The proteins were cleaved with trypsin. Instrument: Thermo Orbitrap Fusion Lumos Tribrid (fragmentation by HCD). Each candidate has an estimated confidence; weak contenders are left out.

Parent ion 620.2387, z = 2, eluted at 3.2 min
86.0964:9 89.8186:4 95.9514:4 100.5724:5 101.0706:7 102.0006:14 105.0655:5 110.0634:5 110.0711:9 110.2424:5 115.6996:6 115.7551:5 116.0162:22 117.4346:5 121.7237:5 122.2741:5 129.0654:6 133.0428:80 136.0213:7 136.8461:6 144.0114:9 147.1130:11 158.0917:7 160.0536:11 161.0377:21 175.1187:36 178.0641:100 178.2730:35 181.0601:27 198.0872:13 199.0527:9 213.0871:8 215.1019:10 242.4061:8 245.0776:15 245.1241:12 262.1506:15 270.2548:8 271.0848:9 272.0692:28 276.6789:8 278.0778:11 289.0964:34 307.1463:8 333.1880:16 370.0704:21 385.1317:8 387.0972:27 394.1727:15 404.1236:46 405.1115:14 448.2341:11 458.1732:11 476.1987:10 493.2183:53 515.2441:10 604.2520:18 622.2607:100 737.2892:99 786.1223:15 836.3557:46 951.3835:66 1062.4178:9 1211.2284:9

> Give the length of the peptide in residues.
Length: 10 residues.

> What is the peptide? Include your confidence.
1. C[+57.0215]QDVDEC[+57.0215]ASR 99%

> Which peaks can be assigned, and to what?
  101.0706 Imm-Q
  133.0428 a1
  158.0917 y1-NH3
  175.1187 y1
  215.1019 internal-DV
  245.0776 internal-DE
  245.1241 y2-NH3
  262.1506 y2
  271.0848 b2-H2O
  272.0692 b2-NH3
  289.0964 b2
  333.1880 y3
  387.0972 b3-NH3
  404.1236 b3
  476.1987 y8^2
  493.2183 y4
  604.2520 y5-H2O
  622.2607 y5
  737.2892 y6
  836.3557 y7
  951.3835 y8
  1062.4178 y9-NH3

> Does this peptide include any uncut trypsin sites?
No site was missed.